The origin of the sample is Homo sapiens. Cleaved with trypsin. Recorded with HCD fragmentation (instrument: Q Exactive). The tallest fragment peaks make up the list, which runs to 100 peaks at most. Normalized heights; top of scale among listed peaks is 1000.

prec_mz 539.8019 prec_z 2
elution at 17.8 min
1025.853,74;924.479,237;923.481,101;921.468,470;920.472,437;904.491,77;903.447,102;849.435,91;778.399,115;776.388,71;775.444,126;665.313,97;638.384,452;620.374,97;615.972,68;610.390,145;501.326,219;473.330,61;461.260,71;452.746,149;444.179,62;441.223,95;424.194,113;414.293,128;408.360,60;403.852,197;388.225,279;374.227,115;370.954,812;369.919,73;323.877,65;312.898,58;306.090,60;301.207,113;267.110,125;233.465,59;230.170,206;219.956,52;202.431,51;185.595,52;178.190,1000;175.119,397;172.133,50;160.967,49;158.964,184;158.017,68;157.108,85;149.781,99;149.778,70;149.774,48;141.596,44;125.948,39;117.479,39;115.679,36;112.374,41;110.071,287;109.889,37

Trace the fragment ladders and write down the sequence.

Precursor m/z 539.8019, charge 2+, neutral mass 1077.589 Da.

y ladder, starting at 19.018 for water plus a proton, read from the C-terminus:
y1 175.119: +156.101 = R
y3 441.223: +266.104 = tentatively E + H, order unknown
y5 665.313: +224.090 = tentatively H + S, order unknown
y6 778.399: +113.086 = L/I
Gap between the last y ion and the whole peptide (MH+): 300.20 = A with the terminal +229.16

b ladder from the N-terminus, baseline proton = 1.007:
b1 301.207: +300.200 = A with the terminal +229.16
b2 414.293: +113.086 = L/I
b3 501.326: +87.033 = S
b4 638.384: +137.058 = H
b5 775.444: +137.060 = H
b6 904.491: +129.047 = E
Delta (MH+ - H2O - last b): 156.09 = R

We match the spectrum to (+229.16)-ALSHHER, calculated mass 1077.588 Da. The ladders do not distinguish L from I.

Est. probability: 98%
Peaks accounted for: 110.07 = imm H, 157.11 = y1-H2O, 175.12 = y1, 230.17 = whole tag, 301.21 = b1, 388.23 = b5++, 414.29 = b2, 424.19 = y3-NH3, 441.22 = y3, 452.75 = b6++, 473.33 = a3, 501.33 = b3, 610.39 = a4, 620.37 = b4-H2O, 638.38 = b4, 665.31 = y5, 775.44 = b5, 778.40 = y6, 904.49 = b6